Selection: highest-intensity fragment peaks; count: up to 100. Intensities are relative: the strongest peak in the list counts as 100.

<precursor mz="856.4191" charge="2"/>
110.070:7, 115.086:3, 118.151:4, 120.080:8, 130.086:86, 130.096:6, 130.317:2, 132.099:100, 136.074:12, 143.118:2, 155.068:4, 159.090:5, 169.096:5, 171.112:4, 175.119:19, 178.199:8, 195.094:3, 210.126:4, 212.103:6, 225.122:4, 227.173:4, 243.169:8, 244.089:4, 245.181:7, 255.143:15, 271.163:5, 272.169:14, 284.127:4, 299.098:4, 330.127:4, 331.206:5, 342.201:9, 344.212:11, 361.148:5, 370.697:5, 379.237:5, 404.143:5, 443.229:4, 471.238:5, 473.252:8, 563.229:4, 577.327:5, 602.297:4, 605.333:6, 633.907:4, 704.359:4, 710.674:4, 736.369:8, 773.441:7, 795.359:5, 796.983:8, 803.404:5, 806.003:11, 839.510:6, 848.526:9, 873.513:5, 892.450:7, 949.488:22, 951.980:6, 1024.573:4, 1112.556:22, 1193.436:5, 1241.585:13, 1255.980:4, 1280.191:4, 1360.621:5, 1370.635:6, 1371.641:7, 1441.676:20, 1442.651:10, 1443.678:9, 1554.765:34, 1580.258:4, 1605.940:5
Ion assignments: 175.119: y1; 272.169: y2; 605.333: y5; 736.369: y6; 949.488: y9; 1112.556: y10; 1241.585: y11; 1370.635: y12; 1441.676: y13; 1554.765: y14; 271.163: b2; 342.201: b3; 471.238: b4; 255.143: y2-NH3; 130.086: a1; 243.169: a2; 330.127: int(AEE); 120.080: imm(F); 136.074: imm(Y); 1371.641: y12 isotope
Best match: [Dimethyl]-EIAEEYGGVMVSFPR (90%)
Mods: dimethylation on the N-terminus
Calculated monoisotopic mass: 1710.8287 Da
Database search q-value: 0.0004
Species: Mus musculus
Order not fixed by the main ion series: G7-V9, V11-F13

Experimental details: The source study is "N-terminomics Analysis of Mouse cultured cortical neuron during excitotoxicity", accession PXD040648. Sample from Mus musculus. The sample: strain: C57BL/6; material: primary cortical neurons (embryonic, 7 days in vitro); medium: neurobasal medium with B27; extract: N-terminal peptide enrichment (TAILS); fraction: fraction 1. Digestion was done with trypsin. Fragmentation by HCD; spectra measured on LTQ Orbitrap.